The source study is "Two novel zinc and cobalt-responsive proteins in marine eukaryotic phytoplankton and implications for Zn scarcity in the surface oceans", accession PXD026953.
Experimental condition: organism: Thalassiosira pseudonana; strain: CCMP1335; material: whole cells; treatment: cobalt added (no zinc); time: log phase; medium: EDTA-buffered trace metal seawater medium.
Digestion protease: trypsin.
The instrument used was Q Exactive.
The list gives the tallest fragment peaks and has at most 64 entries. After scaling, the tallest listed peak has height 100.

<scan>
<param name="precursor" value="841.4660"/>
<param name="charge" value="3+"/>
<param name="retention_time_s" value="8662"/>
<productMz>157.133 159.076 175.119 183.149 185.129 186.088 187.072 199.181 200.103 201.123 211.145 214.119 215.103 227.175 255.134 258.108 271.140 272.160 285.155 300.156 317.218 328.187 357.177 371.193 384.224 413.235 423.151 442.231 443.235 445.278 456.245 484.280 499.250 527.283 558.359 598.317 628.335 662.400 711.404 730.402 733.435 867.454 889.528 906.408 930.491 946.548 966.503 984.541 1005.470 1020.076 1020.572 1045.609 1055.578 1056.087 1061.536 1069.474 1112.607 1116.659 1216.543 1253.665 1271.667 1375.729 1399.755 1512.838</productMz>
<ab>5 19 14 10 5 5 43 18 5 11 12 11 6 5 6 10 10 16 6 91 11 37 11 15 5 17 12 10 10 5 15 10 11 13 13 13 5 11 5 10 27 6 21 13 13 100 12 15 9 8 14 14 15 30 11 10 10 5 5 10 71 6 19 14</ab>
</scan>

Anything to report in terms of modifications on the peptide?
None to report.

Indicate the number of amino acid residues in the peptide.
The peptide is 25 residues long.

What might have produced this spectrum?
DALIAAGAIDVIKPIMAEGDLQGLK, probability 0.99

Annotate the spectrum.
internal-AL-CO at 157.133, a2 at 159.076, internal-PI-CO at 183.149, internal-AL at 185.129, internal-QG at 186.088, b2 at 187.072, internal-LI-CO at 199.181, internal-AAG at 200.103, internal-PI at 211.145, internal-DV at 215.103, internal-LI at 227.175, internal-AEG at 258.108, internal-AAGA at 271.140, a3 at 272.160, b3 at 300.156, y3 at 317.218, y6-H2O^2+ at 328.187, internal-DLQ at 357.177, b4 at 413.235, y4 at 445.278, b5 at 484.280, y5 at 558.359, y7 at 730.402, y9 at 930.491, y19^2+ at 984.541, y20^2+ at 1020.076, y20^2+ M+1 at 1020.572, y21^2+ at 1055.578, y21^2+ M+1 at 1056.087, y10 at 1061.536, y12-H2O at 1253.665, y12 at 1271.667, y13 at 1399.755, y14 at 1512.838

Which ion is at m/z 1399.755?
You are looking at y13 at m/z 1399.755, which corresponds to the last 13 residues (KPIMAEGDLQGLK), charge 1+.

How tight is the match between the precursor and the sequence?
The calculated m/z comes out at 841.4681, for an error of -2.5 ppm.

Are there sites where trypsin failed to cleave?
None.

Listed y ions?
y3, y4, y5, y7, y9, y10, y12, y13, y14, y19, y20 and y21.